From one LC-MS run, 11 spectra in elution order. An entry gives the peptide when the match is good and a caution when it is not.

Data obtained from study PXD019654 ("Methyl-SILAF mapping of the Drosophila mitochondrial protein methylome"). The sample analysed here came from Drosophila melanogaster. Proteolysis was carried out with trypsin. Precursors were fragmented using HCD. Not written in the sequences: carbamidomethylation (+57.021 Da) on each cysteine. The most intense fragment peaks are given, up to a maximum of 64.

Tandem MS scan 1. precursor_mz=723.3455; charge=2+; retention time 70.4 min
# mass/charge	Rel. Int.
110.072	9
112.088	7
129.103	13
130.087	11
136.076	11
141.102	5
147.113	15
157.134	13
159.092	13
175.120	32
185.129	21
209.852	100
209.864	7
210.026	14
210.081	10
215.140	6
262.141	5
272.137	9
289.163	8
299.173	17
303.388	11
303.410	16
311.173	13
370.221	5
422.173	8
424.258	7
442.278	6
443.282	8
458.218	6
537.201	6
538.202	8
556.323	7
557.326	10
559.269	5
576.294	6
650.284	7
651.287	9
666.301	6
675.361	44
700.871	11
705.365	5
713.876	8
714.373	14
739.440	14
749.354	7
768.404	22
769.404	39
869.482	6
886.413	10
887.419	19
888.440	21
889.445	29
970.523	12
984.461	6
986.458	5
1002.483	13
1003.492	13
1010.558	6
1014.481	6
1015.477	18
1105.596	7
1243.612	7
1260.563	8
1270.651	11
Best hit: LANMGAHVIDCDK at M+2 (prob. 0.99)
Ion assignments: 147.113 y1, 262.141 y2, 422.173 y3, 537.201 y4, 650.284 y5, 749.354 y6, 886.413 y7, 185.129 b2, 299.173 b3, 129.103 y1-18, 130.087 y1-17, 157.134 a2, 110.072 immonium H, 538.202 y4 isotope, 651.287 y5 isotope, 887.419 y7 isotope

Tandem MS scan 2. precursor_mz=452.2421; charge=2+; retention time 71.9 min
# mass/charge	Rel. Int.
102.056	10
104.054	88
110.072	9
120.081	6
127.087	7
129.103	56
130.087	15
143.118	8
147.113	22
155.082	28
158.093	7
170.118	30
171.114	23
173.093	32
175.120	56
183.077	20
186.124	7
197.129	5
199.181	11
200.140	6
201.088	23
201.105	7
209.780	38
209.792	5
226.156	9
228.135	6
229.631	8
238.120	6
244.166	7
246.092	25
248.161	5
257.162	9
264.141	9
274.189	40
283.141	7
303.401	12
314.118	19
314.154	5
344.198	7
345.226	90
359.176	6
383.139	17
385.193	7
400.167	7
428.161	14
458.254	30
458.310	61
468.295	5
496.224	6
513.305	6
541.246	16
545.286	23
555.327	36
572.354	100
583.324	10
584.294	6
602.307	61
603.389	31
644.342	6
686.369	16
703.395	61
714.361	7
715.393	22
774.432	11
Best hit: EAMNLAVR (prob. 0.99)
Ion assignments: 175.120 y1, 274.189 y2, 345.226 y3, 458.310 y4, 572.354 y5, 703.395 y6, 774.432 y7, 201.088 b2, 158.093 y1-17, 257.162 y2-17, 555.327 y5-17, 686.369 y6-17, 183.077 b2-18, 314.118 b3-18, 428.161 b4-18, 541.246 b5-18, 102.056 a1, 173.093 a2, 143.118 int. AV-28, 171.114 int. AV, 200.140 int. NL-28, 228.135 int. NL, 246.092 int. MN, 359.176 int. MNL, 104.054 immonium M

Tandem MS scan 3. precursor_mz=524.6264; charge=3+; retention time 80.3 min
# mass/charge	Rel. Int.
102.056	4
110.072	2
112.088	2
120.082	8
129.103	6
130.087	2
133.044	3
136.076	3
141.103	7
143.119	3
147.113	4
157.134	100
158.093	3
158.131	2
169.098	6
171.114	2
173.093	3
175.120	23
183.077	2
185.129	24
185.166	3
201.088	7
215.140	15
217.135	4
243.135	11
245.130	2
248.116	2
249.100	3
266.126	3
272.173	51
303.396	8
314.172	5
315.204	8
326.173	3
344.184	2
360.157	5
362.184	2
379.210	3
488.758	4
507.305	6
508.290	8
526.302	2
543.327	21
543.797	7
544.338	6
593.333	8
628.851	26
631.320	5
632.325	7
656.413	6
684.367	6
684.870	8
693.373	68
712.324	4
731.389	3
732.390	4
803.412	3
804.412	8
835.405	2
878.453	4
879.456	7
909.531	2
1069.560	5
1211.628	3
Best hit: AIEAVCNRLPATVR at M+2 (prob. 0.99)
Ion assignments: 175.120 y1, 543.327 y5, 656.413 y6, 543.797 y9^2, 593.333 y10^2, 628.851 y11^2, 693.373 y12^2, 185.129 b2, 314.172 b3, 158.093 y1-17, 526.302 y5-17, 909.531 y8-17, 1069.560 y9-17, 684.367 y12-18^2, 157.134 a2, 141.103 int. PA-28, 143.119 int. AV-28, 169.098 int. PA, 171.114 int. AV, 173.093 int. AT, 183.077 int. EA-18, 201.088 int. EA, 215.140 int. IE-28, 243.135 int. IE, 102.056 immonium E, 112.088 immonium R-17, 133.044 immonium C(cam), 684.870 y12-18^2 isotope

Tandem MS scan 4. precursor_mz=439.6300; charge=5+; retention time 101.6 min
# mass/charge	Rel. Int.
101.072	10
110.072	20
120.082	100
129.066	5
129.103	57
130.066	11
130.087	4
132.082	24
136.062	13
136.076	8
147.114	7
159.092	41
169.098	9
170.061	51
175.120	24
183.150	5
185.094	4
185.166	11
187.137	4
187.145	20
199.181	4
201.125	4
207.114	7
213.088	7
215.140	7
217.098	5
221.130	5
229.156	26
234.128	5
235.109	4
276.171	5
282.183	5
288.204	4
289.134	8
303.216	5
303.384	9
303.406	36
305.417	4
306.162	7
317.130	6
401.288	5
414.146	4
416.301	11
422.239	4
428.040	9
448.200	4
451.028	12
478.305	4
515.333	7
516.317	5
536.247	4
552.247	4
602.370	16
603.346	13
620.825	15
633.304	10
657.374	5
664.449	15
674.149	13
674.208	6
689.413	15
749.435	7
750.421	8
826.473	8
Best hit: WFNQTFKPDTTHSWLKR at M+2 (prob. 0.98)
Ion assignments: 175.120 y1, 303.216 y2, 416.301 y3, 689.413 y5, 826.473 y6, 620.825 y10^2, 448.200 b3, 633.304 b10^2, 306.162 a2, 552.247 int. PDTTH, 101.072 immonium Q, 110.072 immonium H, 120.082 immonium F, 159.092 immonium W

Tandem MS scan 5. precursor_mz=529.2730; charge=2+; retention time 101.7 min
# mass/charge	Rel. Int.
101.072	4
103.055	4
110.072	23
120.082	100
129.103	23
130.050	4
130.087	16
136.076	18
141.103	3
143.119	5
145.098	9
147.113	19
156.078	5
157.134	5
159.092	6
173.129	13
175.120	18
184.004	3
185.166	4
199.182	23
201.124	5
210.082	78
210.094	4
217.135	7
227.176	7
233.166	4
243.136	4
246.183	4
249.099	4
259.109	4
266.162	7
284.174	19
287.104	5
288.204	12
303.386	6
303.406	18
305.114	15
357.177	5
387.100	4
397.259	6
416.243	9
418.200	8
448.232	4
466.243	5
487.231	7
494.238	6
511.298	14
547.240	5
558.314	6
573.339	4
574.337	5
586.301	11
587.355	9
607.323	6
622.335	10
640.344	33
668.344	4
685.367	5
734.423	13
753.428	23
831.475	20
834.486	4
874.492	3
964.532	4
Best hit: (fo)-EFLENLHK (prob. 0.85)
Ion assignments: 147.113 y1, 284.174 y2, 397.259 y3, 511.298 y4, 640.344 y5, 753.428 y6, 305.114 b2, 418.200 b3, 547.240 b4, 129.103 y1-18, 130.087 y1-17, 266.162 y2-18, 622.335 y5-18, 287.104 b2-18, 130.050 a1, 243.136 int. LE, 357.177 int. LEN, 494.238 int. ENLH, 110.072 immonium H, 120.082 immonium F

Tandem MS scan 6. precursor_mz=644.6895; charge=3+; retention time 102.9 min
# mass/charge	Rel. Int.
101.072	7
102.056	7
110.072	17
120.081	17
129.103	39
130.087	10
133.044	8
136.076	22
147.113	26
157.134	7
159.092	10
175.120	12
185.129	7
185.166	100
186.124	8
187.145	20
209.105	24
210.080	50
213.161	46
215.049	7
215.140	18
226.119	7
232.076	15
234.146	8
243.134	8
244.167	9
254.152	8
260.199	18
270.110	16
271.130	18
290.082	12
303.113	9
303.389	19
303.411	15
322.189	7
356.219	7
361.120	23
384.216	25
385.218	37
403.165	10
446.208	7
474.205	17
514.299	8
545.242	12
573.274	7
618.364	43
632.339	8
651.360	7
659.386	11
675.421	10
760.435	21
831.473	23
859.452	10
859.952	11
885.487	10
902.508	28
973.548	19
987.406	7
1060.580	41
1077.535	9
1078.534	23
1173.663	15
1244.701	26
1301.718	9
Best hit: IVACEIALSAAATAQNAKK at M+2 (prob. 0.99)
Ion assignments: 147.113 y1, 659.386 y6, 760.435 y7, 831.473 y8, 902.508 y9, 973.548 y10, 1060.580 y11, 1173.663 y12, 1244.701 y13, 859.452 y17^2, 213.161 b2, 573.274 b5, 129.103 y1-18, 130.087 y1-17, 885.487 y9-17, 185.166 a2, 361.120 int. ACE, 403.165 int. CEI, 474.205 int. ACEI, 101.072 immonium Q, 102.056 immonium E, 133.044 immonium C(cam), 859.952 y17^2 isotope

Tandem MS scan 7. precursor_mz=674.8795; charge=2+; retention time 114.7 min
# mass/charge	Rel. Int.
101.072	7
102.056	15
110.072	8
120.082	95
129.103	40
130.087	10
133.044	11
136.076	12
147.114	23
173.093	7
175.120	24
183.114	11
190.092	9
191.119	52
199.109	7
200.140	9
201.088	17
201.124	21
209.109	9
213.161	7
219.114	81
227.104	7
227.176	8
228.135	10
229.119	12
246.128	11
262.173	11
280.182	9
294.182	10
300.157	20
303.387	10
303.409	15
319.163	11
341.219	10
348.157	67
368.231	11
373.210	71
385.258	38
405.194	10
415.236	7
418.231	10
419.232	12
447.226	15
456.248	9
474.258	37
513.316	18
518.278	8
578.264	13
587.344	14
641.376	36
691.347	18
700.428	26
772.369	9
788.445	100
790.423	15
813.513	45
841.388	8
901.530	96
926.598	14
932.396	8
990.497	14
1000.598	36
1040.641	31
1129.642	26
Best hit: FAEVLFQQPIR at M+1 (prob. 0.99)
Ion assignments: 175.120 y1, 385.258 y3, 513.316 y4, 641.376 y5, 788.445 y6, 901.530 y7, 1000.598 y8, 1129.642 y9, 219.114 b2, 348.157 b3, 447.226 b4, 368.231 y3-17, 191.119 a2, 419.232 a4, 173.093 int. AE-28, 201.088 int. AE, 201.124 int. EV-28, 213.161 int. VL, 229.119 int. EV, 300.157 int. AEV, 101.072 immonium Q, 102.056 immonium E, 120.082 immonium F

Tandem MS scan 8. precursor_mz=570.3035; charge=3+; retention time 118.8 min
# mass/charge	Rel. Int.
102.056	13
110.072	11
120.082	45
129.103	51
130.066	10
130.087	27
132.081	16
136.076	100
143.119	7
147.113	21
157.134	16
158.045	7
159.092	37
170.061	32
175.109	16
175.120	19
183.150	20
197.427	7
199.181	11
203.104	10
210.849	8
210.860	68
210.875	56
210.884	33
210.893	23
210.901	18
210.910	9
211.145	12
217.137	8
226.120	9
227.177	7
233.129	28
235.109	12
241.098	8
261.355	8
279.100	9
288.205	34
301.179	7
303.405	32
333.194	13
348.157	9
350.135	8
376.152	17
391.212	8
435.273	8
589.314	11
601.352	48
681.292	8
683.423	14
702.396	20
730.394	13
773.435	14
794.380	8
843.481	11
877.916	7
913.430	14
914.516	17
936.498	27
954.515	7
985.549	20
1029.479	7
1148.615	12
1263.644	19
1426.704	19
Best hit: TTYDNIRAWLGEIR at M+1 (prob. 0.40); alternatively KKPSSSSSSSSLSQRR (prob. 0.05)
The evidence is split between these peptides.
Ion assignments for the leading candidate: 175.120 y1, 288.205 y2, 773.435 y6, 203.104 b2, 348.157 b3-18, 175.109 a2, 102.056 immonium E, 136.076 immonium Y, 159.092 immonium W

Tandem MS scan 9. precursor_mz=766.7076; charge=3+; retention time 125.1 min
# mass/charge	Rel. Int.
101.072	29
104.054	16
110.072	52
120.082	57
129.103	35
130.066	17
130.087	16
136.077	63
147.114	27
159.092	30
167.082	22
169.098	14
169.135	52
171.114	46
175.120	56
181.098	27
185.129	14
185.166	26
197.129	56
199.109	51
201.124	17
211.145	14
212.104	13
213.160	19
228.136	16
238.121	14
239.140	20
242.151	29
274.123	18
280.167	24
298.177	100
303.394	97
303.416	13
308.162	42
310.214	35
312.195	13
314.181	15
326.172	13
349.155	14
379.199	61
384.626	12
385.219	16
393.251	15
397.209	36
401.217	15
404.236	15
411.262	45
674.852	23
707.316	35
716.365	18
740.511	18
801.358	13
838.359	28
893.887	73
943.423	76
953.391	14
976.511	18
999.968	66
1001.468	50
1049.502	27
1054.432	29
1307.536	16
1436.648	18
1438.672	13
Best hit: TPVLVGEYLNGEREWMSCR at M+2 (prob. 0.90)
Ion assignments: 175.120 y1, 893.887 y14^2, 943.423 y15^2, 999.968 y16^2, 1049.502 y17^2, 199.109 b2, 298.177 b3, 411.262 b4, 1307.536 y10-17, 181.098 b2-18, 280.167 b3-18, 393.251 b4-18, 171.114 a2, 310.214 int. PVL, 104.054 immonium M, 136.077 immonium Y, 159.092 immonium W

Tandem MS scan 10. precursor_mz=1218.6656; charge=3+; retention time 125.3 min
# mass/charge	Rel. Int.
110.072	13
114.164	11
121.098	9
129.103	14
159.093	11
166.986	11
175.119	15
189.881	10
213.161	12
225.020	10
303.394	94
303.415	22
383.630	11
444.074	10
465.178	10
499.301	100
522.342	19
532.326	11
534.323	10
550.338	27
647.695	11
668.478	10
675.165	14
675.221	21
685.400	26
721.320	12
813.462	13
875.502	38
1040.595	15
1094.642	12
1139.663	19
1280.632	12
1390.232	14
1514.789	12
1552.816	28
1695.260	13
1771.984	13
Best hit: VLVTHPEVPQEGIDLLKEN(deam)CEIVQVQSVPINR (prob. 0.75); alternatively VLVTHPEVPQEGIDLLKENCEIVQVQSVPINR at M+1 (prob. 0.10)
The 1 Da shift has two readings: isotope or deamidation.
Ion assignments for the leading candidate: 175.119 y1, 499.301 y4, 685.400 y6, 813.462 y7, 1040.595 y9, 1139.663 y10, 1390.232 y24^2, 1552.816 y27^2, 213.161 b2, 550.338 b5, 875.502 b8, 1514.789 b14, 532.326 b5-18, 522.342 a5, 110.072 immonium H

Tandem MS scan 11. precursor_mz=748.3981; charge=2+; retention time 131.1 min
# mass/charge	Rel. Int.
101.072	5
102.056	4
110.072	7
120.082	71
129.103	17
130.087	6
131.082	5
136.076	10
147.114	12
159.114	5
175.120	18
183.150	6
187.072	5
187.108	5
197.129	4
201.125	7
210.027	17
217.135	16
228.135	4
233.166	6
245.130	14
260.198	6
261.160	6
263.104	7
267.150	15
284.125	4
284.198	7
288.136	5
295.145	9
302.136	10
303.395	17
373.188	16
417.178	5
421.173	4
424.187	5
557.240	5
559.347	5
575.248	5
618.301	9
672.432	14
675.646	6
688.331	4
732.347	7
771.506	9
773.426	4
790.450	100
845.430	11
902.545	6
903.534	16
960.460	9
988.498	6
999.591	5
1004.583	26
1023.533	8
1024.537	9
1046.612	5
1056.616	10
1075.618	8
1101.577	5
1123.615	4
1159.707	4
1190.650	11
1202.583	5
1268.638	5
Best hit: GTFDATIPYLLER (prob. 0.99)
Ion assignments: 175.120 y1, 790.450 y6, 903.534 y7, 1004.583 y8, 1075.618 y9, 1190.650 y10, 421.173 b4, 773.426 y6-17, 288.136 b3-18, 575.248 b6-18, 688.331 b7-18, 131.082 a2, 187.072 int. DA, 263.104 int. FD, 102.056 immonium E, 120.082 immonium F, 136.076 immonium Y